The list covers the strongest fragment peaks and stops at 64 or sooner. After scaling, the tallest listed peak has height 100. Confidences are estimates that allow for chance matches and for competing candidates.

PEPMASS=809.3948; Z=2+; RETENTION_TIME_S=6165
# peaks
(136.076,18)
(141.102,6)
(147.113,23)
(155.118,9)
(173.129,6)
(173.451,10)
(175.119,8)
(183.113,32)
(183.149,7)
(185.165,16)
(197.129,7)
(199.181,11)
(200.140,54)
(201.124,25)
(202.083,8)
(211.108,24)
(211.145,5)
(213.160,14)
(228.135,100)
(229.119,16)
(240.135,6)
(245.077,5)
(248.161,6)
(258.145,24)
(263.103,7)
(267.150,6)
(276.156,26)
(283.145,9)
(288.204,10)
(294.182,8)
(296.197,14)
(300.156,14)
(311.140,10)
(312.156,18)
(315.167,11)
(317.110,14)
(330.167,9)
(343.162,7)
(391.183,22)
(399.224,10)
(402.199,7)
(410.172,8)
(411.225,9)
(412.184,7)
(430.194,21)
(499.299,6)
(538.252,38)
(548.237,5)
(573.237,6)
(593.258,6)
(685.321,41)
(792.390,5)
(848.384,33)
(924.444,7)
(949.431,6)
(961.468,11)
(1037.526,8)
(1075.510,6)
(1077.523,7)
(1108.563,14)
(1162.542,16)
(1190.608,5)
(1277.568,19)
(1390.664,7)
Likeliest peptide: INIDSNLYFFDEK
Probability correct: 99%
Monoisotopic mass: 1616.7722 Da | Precursor mass error: +1.7 ppm | Matched intensity: 65% | From protein: Choline/ethanolamine kinase (HMPREF0397_0551, D5RBG6) | Protein's organism: Fusobacterium nucleatum | Order taken from the database: I1-N2
Marked peaks: 228.135 [b2] | 200.140 [a2] | 685.321 [y5] | 538.252 [y4] | 848.384 [y6] | 276.156 [y2] | 201.124 [ID-CO internal] | 211.108 [b2-NH3] | 258.145 [y2-H2O] | 147.113 [y1] | 391.183 [y3] | 430.194 [NIDS internal] | 1277.568 [y10] | 136.076 [immonium Y] | 1162.542 [y9] | 229.119 [ID internal] | 317.110 [DSN internal] | 315.167 [SNL internal] | 961.468 [y7] | 311.140 [YF internal] | 283.145 [YF-CO internal] | 202.083 [SN internal] | 410.172 [FFD internal] | 343.162 [NID internal] | 1390.664 [y11] | 263.103 [FD internal] | 573.237 [YFFD internal] | 1075.510 [y8] | 245.077 [DE internal]

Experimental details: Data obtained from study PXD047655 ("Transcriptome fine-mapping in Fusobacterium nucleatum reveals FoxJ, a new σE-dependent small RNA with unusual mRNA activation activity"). Biological source: Fusobacterium nucleatum subsp. nucleatum ATCC 23726. The sample: strain: ATCC 23726; material: cells; genome: NZ_CP028109.1. The protease used was trypsin. Instrument used: Orbitrap Fusion. Fragmentation used: HCD.